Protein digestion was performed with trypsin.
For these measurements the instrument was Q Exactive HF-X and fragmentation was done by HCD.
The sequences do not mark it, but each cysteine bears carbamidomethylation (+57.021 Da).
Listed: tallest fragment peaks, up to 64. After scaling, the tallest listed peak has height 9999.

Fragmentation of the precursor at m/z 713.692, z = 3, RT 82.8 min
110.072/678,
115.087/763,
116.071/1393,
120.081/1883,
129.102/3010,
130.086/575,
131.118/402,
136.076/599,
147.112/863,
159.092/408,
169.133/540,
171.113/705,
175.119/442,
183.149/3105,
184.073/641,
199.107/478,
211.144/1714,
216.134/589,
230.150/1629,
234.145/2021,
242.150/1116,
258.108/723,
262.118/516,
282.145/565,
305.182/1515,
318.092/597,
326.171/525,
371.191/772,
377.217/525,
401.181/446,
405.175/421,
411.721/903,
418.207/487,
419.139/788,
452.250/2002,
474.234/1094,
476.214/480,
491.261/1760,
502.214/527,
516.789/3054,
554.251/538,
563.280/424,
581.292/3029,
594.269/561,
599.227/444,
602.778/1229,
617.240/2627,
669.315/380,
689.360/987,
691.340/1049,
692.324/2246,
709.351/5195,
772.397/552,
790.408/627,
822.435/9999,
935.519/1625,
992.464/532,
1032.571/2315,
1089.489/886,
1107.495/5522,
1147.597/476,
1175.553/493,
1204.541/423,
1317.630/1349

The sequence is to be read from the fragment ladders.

Precursor m/z 713.692, charge 3+, neutral mass 2138.054 Da.

Series: y; read from: C-terminus; start: water plus a proton (19.018):
y1 147.112: +128.094 = K
y2 234.145: +87.033 = S
y3 305.182: +71.037 = A
y4 452.250: +147.068 = F
y5 581.292: +129.042 = E
y6 709.351: +128.059 = Q
y7 822.435: +113.084 = L/I
y8 935.519: +113.084 = L/I
y9 1032.571: +97.052 = P
y10 1147.597: +115.026 = D
MH+ minus the last y ion: 991.46 = a gap that this step does not resolve

The b ladder begins at 1.007 (a proton) and is read from the N-terminus:
b2 230.150: +229.143 = perhaps K + T (order unknown)
b3 377.217: +147.067 = F
b4 491.261: +114.044 = N
b6 689.360: +198.099 = perhaps P + T (order unknown)
b7 790.408: +101.048 = T
b9 992.464: +202.056 = perhaps D + S (order unknown)
b10 1107.495: +115.031 = D
b11 1204.541: +97.046 = P
b12 1317.630: +113.089 = L/I

Reading, N- to C-terminus: [229.143]FN[198.099]T[202.056]DPLLQEFASK (unresolved stretches are given as masses). Each L may be isoleucine.

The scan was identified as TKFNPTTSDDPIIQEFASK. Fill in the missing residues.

229.143 = TK (calculated 229.143)
198.099 = PT (calculated 198.100)
202.056 = SD (calculated 202.059)
Calculated mass 2138.053 Da; observed 2138.054 Da.

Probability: 99%
Fragment assignments: 120.081 [Imm-F], 129.102 [y1-18], 130.086 [y1-17], 147.112 [y1], 171.113 [int. PT-28], 183.149 [int. PI-28], 199.107 [int. PT], 211.144 [int. PI], 216.134 [y2-18], 230.150 [b2], 234.145 [y2], 242.150 [int. IQ], 258.108 [int. QE], 262.118 [int. FN], 282.145 [y5-18^2], 305.182 [y3], 318.092 [int. SDD], 326.171 [int. DPI], 371.191 [int. IQE], 377.217 [b3], 405.175 [int. QEF], 411.721 [y7^2], 419.139 [int. TSDD], 452.250 [y4], 474.234 [b4-17], 476.214 [int. QEFA], 491.261 [b4], 502.214 [int. PTTSD], 516.789 [y9^2], 554.251 [b10^2], 563.280 [y5-18], 581.292 [y5], 594.269 [b11-17^2], 602.778 [b11^2], 617.240 [int. PTTSDD], 689.360 [b6], 691.340 [y6-18], 692.324 [y6-17], 709.351 [y6], 772.397 [b7-18], 790.408 [b7], 822.435 [y7], 935.519 [y8], 992.464 [b9], 1032.571 [y9], 1089.489 [b10-18], 1107.495 [b10], 1147.597 [y10], 1204.541 [b11], 1317.630 [b12]